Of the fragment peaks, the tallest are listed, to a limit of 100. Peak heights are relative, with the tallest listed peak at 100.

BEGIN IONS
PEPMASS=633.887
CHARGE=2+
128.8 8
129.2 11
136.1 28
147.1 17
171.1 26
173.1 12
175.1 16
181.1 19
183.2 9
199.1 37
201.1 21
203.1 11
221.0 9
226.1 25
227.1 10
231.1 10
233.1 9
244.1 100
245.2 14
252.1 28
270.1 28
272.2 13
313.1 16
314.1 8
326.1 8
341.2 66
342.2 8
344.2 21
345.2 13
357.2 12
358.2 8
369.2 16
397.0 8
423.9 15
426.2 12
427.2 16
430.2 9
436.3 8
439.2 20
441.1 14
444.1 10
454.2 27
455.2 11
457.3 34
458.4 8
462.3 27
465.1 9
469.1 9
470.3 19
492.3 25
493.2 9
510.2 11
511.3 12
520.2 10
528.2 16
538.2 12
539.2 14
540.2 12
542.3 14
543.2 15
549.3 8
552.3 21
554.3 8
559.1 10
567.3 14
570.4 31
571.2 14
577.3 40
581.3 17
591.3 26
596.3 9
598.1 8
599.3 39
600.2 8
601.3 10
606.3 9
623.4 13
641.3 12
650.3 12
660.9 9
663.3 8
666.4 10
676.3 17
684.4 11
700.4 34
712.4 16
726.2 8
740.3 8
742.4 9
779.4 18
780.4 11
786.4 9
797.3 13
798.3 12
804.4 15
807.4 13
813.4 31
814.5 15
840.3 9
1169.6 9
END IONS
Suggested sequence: PTAAILTELIPK
Confidence: secure, 99%
Competing matches: none found
Molecular formula: C59H103N13O17
Calculated mass: 1265.7595 Da
Explained intensity: 40%
Cleavages seen: 11 of 11
Order not shown by the fragments: none
Peak labels:
147.1 → y1
244.1 → y2
357.2 → y3
470.3 → y4
599.3 → y5
700.4 → y6
813.4 → y7
1169.6 → y11
199.1 → b2
270.1 → b3
341.2 → b4
454.2 → b5
567.3 → b6
797.3 → b8
581.3 → y5-H2O
181.1 → b2-H2O
252.1 → b3-H2O
436.3 → b5-H2O
549.3 → b6-H2O
650.3 → b7-H2O
779.4 → b8-H2O
171.1 → a2
313.1 → a4
426.2 → a5
455.2 → b5 13C
600.2 → y5 13C
780.4 → b8-H2O 13C
814.5 → y7 13C

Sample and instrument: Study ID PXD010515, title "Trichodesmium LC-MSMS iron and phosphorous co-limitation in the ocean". Origin (species): Trichodesmium erythraeum IMS101. The sample: strain: IMS101. Proteolysis: trypsin. For these measurements the instrument was Orbitrap Fusion. MS2 resolution: low (0.5 m/z tolerance).